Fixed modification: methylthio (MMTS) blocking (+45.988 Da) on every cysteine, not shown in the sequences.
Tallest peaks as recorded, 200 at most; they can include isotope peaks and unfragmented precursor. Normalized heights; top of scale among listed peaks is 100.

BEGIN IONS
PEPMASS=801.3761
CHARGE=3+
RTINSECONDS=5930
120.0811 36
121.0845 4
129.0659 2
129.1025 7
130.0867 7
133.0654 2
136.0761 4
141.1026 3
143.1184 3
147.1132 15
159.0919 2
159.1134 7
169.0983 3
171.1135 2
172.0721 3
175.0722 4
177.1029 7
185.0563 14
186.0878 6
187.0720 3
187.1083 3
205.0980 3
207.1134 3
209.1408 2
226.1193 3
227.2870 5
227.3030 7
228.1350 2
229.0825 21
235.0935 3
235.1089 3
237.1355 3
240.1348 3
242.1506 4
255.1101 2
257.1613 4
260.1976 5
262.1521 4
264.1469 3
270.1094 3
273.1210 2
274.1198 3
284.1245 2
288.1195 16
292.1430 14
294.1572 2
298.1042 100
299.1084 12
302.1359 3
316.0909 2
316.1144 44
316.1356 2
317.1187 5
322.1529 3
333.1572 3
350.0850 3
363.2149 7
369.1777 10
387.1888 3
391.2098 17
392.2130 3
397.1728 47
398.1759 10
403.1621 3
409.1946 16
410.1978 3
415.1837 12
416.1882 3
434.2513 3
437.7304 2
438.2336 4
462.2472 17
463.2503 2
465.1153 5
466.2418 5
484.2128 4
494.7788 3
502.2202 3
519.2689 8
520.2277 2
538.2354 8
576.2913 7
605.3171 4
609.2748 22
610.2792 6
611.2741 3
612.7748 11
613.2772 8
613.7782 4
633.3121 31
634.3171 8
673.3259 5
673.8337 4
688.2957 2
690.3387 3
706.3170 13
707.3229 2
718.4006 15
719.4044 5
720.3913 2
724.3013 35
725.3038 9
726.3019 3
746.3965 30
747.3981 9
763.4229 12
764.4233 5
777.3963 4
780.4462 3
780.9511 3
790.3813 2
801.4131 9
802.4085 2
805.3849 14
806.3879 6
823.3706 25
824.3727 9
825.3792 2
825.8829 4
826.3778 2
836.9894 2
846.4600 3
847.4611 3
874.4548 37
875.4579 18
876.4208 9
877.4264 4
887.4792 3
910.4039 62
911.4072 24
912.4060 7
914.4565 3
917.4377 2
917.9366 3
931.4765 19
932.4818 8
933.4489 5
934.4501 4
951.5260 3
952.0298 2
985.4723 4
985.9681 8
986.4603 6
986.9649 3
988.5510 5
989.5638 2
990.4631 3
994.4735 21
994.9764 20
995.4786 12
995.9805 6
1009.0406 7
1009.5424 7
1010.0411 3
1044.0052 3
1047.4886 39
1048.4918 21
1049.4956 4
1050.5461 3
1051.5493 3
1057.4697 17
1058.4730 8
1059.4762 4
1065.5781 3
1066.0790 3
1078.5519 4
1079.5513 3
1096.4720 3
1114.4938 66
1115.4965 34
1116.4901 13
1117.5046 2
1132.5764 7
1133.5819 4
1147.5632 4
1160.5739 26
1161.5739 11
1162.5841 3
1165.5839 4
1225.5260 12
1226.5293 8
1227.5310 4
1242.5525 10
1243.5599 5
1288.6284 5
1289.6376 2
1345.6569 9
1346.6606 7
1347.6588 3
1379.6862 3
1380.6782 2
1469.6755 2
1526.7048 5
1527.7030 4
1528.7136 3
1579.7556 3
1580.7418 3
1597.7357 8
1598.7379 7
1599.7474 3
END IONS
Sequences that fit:
  (ac)-ADSVPGHVAGGGLQGFSVDAECIK	high, 99%
Modified residues: acetylation on the N-terminus | Formula: C102H160N28O35S2 | Calculated mass: 2401.1042 Da | Cleavages seen: 21 of 23 | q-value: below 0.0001 | Observed mass: 2401.106 Da
Assignments: 147.1132 = y1, 260.1976 = y2, 409.1946 = y3, 205.0980 = y3++, 538.2354 = y4, 609.2748 = y5, 724.3013 = y6, 823.3706 = y7, 910.4039 = y8, 1057.4697 = y9, 1114.4938 = y10, 1242.5525 = y11, 1469.6755 = y14, 1526.7048 = y15, 1597.7357 = y16, 917.4377 = y18++, 994.4735 = y20++, 1044.0052 = y21++, 229.0825 = b2, 316.1144 = b3, 415.1837 = b4, 706.3170 = b7, 805.3849 = b8, 876.4208 = b9, 933.4489 = b10, 990.4631 = b11, 1047.4886 = b12, 1160.5739 = b13, 1288.6284 = b14, 1345.6569 = b15, 673.3259 = b15++, 1579.7556 = b17, 790.3813 = b17++, 129.1025 = y1-H2O, 130.0867 = y1-NH3, 520.2277 = y4-H2O, 1225.5260 = y11-NH3, 612.7748 = y11-H2O++, 985.4723 = y20-H2O++, 985.9681 = y20-NH3++, 298.1042 = b3-H2O, 397.1728 = b4-H2O, 288.1195 = a3, 387.1888 = a4, 777.3963 = a8, 1132.5764 = a13, 129.0659 = int(AG), 143.1184 = int(VA-CO), 159.1134 = int(SV-CO), 169.0983 = int(SV-H2O), 171.1135 = int(VA), 172.0721 = int(GGG), 186.0878 = int(QG), 187.0720 = int(DA), 187.1083 = int(SV), 207.1134 = int(FS-CO), 209.1408 = int(HV-CO), 228.1350 = int(VAG), 235.1089 = int(FS), 237.1355 = int(HV), 242.1506 = int(LQ), 284.1245 = int(DSV-H2O), 292.1430 = int(PGH), 294.1572 = int(GHV), 302.1359 = int(DSV), 333.1572 = int(QGF), 350.0850 = int(AEC), 391.2098 = int(VPGH), 462.2472 = int(PGHVA), 465.1153 = int(DAEC), 519.2689 = int(PGHVAG), 120.0811 = imm(F), 121.0845 = imm(F) iso1, 299.1084 = b3-H2O iso1, 317.1187 = b3 iso1, 392.2130 = int(VPGH) iso1, 398.1759 = b4-H2O iso1, 410.1978 = y3 iso1, 416.1882 = b4 iso1, 463.2503 = int(PGHVA) iso1, 610.2792 = y5 iso1, 613.2772 = y11-H2O++ iso1, 613.7782 = y11-H2O++ iso2, 673.8337 = b15++ iso1, 707.3229 = b7 iso1, 725.3038 = y6 iso1, 726.3019 = y6 iso2, 806.3879 = b8 iso1, 824.3727 = y7 iso1, 825.3792 = y7 iso2, 877.4264 = b9 iso1, 911.4072 = y8 iso1, 912.4060 = y8 iso2, 917.9366 = y18++ iso1, 934.4501 = b10 iso1, 994.9764 = y20++ iso1, 995.4786 = y20++ iso2, 995.9805 = y20++ iso3, 1048.4918 = b12 iso1, 1049.4956 = b12 iso2, 1058.4730 = y9 iso1, 1059.4762 = y9 iso2, 1115.4965 = y10 iso1, 1116.4901 = y10 iso2, 1133.5819 = a13 iso1, 1161.5739 = b13 iso1, 1162.5841 = b13 iso2, 1226.5293 = y11-NH3 iso1, 1227.5310 = y11-NH3 iso2, 1243.5599 = y11 iso1, 1289.6376 = b14 iso1, 1346.6606 = b15 iso1, 1347.6588 = b15 iso2, 1527.7030 = y15 iso1, 1528.7136 = y15 iso2, 1598.7379 = y16 iso1, 1599.7474 = y16 iso2

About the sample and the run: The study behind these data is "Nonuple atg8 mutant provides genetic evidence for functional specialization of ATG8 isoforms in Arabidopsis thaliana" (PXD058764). Source species: Arabidopsis thaliana. Recorded for this sample: strain: Col-0; material: seedlings, 7-day-old; extract: streptavidin pull-down of biotinylated proteins, on-bead trypsin digest. The proteins underwent trypsin digestion. Instrument: Orbitrap Exploris 480 (fragmentation by HCD).